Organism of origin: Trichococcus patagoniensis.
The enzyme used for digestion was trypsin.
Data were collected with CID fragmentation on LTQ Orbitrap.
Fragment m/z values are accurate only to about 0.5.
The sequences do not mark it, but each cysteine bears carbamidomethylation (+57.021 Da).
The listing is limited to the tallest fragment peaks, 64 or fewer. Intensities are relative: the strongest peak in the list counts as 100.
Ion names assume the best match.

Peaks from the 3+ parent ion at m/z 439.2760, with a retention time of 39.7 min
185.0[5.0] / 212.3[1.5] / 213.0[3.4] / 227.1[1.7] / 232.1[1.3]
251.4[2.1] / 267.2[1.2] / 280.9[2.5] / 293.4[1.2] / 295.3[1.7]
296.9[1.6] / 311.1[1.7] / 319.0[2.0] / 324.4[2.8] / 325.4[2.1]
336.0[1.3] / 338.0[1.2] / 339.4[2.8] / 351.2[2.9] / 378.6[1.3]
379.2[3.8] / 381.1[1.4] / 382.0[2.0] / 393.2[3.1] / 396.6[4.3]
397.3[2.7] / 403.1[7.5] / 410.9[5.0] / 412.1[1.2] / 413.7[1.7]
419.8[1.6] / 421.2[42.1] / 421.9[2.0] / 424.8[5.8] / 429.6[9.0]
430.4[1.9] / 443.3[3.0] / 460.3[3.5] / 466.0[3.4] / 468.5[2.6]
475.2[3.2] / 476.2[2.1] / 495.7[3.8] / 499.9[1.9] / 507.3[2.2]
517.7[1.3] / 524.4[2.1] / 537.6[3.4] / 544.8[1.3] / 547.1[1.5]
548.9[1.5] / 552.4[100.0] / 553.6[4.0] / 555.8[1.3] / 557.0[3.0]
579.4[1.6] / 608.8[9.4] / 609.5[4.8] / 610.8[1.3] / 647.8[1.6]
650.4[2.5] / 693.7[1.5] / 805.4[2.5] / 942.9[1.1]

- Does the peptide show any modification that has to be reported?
  Nope.

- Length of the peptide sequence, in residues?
  Length: 11 residues.

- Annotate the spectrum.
  805.4,y6
495.7,y8++ +NA
552.4,y9++ +L
608.8,y10++ +L
429.6,y7-H2O++

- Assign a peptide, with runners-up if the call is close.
  - VLLNAFLIERK (0.95)

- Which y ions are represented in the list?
  y6, y8, y9 and y10.